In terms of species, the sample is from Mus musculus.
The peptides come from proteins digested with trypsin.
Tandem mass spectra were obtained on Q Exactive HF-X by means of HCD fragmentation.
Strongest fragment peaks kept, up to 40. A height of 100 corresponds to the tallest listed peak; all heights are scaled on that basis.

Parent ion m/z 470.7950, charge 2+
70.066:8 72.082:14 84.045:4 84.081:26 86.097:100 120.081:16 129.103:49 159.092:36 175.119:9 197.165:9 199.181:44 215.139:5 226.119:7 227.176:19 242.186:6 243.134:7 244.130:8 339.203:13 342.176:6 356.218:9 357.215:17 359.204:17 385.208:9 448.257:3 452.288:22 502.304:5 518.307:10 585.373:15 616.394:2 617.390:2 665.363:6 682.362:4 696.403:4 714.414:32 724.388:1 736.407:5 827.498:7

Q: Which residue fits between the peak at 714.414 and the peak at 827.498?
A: The distance between the peaks is 113.084, which fits the residue mass of leucine or isoleucine (L/I), 113.084.

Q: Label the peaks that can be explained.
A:
- 86.097: immonium L/I
- 199.181: a2
- 714.414: y6
- 227.176: b2
- 359.204: y3
- 585.373: y5
- 175.119: y1
- 356.218: b3
- 70.066: immonium P
- 827.498: y7
- 243.134: int(LE)
- 342.176: y3-NH3
- 215.139: int(LE-CO)
- 696.403: y6-H2O
- 84.045: immonium E-H2O

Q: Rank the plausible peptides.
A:
  ILELLPSR, near certain, 99%

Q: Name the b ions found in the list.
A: b2 and b3.

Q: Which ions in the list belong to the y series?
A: y1, y3, y5, y6 and y7.

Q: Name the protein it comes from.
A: rRNA methyltransferase 2, mitochondrial (Mrm2, Q9CPY0), residues 139 to 146.

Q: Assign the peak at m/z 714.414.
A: The peak at m/z 714.414 is assigned to y6, which represents the last 6 residues (ELLPSR), charge 1+.